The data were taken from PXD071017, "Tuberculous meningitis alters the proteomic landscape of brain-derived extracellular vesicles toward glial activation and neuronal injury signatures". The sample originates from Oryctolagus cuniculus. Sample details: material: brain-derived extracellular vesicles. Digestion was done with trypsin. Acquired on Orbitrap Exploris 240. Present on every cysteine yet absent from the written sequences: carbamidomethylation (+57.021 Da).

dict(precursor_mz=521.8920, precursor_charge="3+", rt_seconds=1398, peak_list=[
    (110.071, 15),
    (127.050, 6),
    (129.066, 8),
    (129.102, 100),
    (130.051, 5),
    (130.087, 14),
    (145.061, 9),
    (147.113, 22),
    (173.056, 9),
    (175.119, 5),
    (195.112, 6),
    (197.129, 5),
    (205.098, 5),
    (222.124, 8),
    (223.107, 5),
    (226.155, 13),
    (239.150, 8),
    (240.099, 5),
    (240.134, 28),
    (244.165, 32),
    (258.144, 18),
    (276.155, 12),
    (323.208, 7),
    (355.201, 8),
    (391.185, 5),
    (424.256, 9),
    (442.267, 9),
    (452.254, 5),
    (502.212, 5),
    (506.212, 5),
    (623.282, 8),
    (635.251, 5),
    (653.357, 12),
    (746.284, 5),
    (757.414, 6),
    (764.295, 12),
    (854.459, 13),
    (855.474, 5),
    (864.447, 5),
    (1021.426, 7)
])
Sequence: DGEQIEKEEDDEK 99%
Modified residues: none
Elemental formula: C62H98N16O31
Error: -2.7 ppm
Share of listed intensity explained: 50%
Bonds covered: 8 of 12
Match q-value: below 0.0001
Source protein: Neural cell adhesion molecule 1 (NCAM1, G1SQI4)
Taxon: Oryctolagus cuniculus
Precursor neutral mass: 1562.654 Da
Residues whose order the peaks leave open: D1-G2, E3-I5, E6-K7
Ions assigned: y1-H2O = 129.102, y1 = 147.113, y2-H2O = 258.144, y1-NH3 = 130.087, y6 = 764.295, y2 = 276.155, b2 = 173.056, a2 = 145.061, y10-NH3^2 = 623.282, y8 = 1021.426, y6-H2O = 746.284, y5 = 635.251, y4 = 506.212, y3 = 391.185, y8-H2O^2 = 502.212